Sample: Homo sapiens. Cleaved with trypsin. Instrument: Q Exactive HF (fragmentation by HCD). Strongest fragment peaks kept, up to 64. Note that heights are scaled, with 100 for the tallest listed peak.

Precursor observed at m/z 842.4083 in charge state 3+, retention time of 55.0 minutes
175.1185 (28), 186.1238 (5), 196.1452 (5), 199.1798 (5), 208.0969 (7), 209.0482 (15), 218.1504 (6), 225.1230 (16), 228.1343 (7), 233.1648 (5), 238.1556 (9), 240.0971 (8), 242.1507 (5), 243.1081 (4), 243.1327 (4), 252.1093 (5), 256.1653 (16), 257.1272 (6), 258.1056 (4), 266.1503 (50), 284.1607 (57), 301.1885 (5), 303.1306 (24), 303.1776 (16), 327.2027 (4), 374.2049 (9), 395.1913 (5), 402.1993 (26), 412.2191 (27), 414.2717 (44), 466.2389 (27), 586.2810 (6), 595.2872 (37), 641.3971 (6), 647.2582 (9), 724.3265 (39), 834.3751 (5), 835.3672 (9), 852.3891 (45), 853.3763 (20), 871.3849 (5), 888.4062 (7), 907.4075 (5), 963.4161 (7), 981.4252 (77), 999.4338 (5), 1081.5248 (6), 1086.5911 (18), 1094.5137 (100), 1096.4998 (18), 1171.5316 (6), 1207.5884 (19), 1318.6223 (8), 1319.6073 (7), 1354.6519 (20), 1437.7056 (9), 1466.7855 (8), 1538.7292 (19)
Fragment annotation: y8 at 1094.5137, y7 at 981.4252, b2 at 284.1607, b2-H2O at 266.1503, y6 at 852.3891, y5 at 724.3265, y4 at 595.2872, y1 at 175.1185, b3 at 412.2191, y3 at 466.2389, y10 at 1354.6519, y9 at 1207.5884, y2 at 303.1776, LE-H2O internal at 225.1230, a2 at 256.1653, y11-CH4SO at 1437.7056, y6-NH3 at 835.3672, b10 at 1318.6223, y7-H2O at 963.4161, b9^2+ at 586.2810, NH internal at 252.1093, y6-H2O at 834.3751, QL internal at 242.1507, b3-NH3 at 395.1913, LE internal at 243.1327
Top hit: [+42.0106]-LQQLFNHTM[+15.9949]FILEQEEYQR
Reliability: 0.70
Measured neutral mass: 2524.203 Da